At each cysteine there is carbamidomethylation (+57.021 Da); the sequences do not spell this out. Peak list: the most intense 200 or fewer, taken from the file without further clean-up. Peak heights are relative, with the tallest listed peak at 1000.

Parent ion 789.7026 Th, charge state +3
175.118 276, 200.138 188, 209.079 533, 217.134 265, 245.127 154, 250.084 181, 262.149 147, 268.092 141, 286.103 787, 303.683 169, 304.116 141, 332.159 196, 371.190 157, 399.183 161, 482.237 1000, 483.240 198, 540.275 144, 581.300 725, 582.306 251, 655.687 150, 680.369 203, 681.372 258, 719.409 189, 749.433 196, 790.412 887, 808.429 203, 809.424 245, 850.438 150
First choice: ESSIPFSYYDQNQQVVGYSR
Match probability: 90%
Mods: none
Calculated monoisotopic mass: 2366.0815 Da
Precursor mass error: +1.9 ppm
Bonds covered: 7 of 19
Precursor neutral mass: 2366.086 Da
Residues the ladder does not order: E1-S3, I4-Q13, G17-Y18
Annotation: 175.118 (y1), 262.149 (y2), 482.237 (y4), 581.300 (y5), 680.369 (y6), 808.429 (y7), 304.116 (b3), 245.127 (y2-NH3), 286.103 (b3-H2O), 399.183 (b4-H2O), 332.159 (int PFS), 483.240 (y4 13C), 582.306 (y5 13C)

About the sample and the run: Species of origin: Burkholderia sp. H5.7(2011). Sample details: strain: SRS-46; genome: SAMN08567954; material: cells; treatment: untreated (no uranium); dose: 0 µM uranium; time: 1 day; medium: 4 M medium with 0.04% yeast extract. For digestion, trypsin was used. For these measurements the instrument was Q Exactive.